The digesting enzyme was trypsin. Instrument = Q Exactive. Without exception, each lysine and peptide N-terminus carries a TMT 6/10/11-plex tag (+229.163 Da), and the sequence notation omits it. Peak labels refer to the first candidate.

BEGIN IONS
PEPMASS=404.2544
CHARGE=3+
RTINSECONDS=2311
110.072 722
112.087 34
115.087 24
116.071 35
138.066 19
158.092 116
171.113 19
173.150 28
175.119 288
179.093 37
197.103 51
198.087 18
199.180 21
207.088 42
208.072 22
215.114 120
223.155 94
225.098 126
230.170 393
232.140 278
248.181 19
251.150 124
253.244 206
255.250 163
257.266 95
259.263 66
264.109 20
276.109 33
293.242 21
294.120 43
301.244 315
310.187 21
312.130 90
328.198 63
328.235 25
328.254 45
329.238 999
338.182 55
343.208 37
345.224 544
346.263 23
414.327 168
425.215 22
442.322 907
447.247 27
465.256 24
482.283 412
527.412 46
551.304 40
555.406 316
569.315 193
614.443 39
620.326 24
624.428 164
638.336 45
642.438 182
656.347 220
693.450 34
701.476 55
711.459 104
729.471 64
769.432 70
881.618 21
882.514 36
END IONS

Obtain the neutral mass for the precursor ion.
(m/z − 1.00728) × 3 = 1209.741 Da.

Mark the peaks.
110.07  immonium H
112.09  immonium R-NH3
158.09  y1-NH3
171.11  LG internal
175.12  y1
197.10  SH-CO internal
207.09  SH-H2O internal
215.11  y2-NH3
223.16  HL-CO internal
225.10  SH internal
230.17  tag ion
232.14  y2
251.15  HL internal
294.12  SSH-H2O internal
301.24  a1
312.13  SSH internal
328.20  y3-NH3
329.24  b1
338.18  SHL internal
345.22  y3
414.33  a2
425.22  LSSH internal
442.32  b2
465.26  y4-NH3
482.28  y4
527.41  a3
551.30  y5-H2O
555.41  b3
569.32  y5
614.44  a4
624.43  b4-H2O
638.34  y6-H2O
642.44  b4
656.35  y6
701.48  a5
711.46  b5-H2O
729.47  b5
769.43  y7
882.51  y8

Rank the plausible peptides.
- VILSSHLGR, very strong, 99%

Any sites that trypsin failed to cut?
No site was missed.

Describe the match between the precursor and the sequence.
The expected m/z is 404.2538, making the error +1.4 ppm.

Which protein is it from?
Phosphoglycerate kinase (KIW84_073059, A0A9D4VPV1, Pisum sativum), residues 173 to 181; it is shared, with other genes numbering 6.